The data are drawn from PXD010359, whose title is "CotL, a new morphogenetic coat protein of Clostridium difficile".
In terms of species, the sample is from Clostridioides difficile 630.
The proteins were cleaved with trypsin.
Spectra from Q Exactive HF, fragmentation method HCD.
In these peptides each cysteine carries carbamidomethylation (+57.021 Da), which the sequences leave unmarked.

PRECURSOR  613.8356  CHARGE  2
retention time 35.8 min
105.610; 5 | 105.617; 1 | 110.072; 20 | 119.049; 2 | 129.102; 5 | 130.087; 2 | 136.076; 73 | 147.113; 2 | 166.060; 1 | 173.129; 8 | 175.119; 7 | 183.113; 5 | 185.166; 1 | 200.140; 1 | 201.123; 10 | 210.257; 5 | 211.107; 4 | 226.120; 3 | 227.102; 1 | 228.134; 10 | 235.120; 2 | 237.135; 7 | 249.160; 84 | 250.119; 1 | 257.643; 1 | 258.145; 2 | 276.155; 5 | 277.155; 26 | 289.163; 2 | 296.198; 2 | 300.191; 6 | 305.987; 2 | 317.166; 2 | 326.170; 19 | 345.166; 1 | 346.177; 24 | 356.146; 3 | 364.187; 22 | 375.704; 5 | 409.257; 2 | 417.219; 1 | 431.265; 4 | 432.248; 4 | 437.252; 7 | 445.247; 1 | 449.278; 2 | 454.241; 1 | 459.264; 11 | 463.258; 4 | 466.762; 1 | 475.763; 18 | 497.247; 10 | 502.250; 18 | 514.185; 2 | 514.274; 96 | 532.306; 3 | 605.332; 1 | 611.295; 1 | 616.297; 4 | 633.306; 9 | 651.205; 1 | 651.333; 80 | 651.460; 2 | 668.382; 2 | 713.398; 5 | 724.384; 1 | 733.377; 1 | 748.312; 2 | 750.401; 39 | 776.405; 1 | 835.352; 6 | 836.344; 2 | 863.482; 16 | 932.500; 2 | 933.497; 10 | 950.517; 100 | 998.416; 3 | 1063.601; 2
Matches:
1. YISLVHPQNR (confidence 99%)
Chemical formula: C55H87N17O15; Error: -0.1 ppm; Explained intensity: 85%; Backbone bonds with an ion: 9 of 9; Taxon: Clostridioides difficile
Fragment annotation:
ion	m/z
y(1)	175.119
y(2)	289.163
y(3)	417.219
y(4)	514.274
y(5)	651.333
y(5)(2+)	326.170
y(6)	750.401
y(6)(2+)	375.704
y(7)	863.482
y(7)(2+)	432.248
y(8)	950.517
y(8)(2+)	475.763
y(9)	1063.601
y(9)(2+)	532.306
b(2)	277.155
b(3)	364.187
b(6)	713.398
y(4)-NH3	497.247
y(6)-NH3	733.377
y(8)-H2O	932.500
y(8)-NH3	933.497
y(8)-H2O(2+)	466.762
b(3)-H2O	346.177
b(4)-H2O	459.264
a(2)	249.160
internal IS-CO	173.129
internal IS-H2O	183.113
internal IS	201.123
internal PQ	226.120
internal HP	235.120
internal VH	237.135
internal SLV	300.191
internal SLVH	437.252
imm. H	110.072
imm. Y	136.076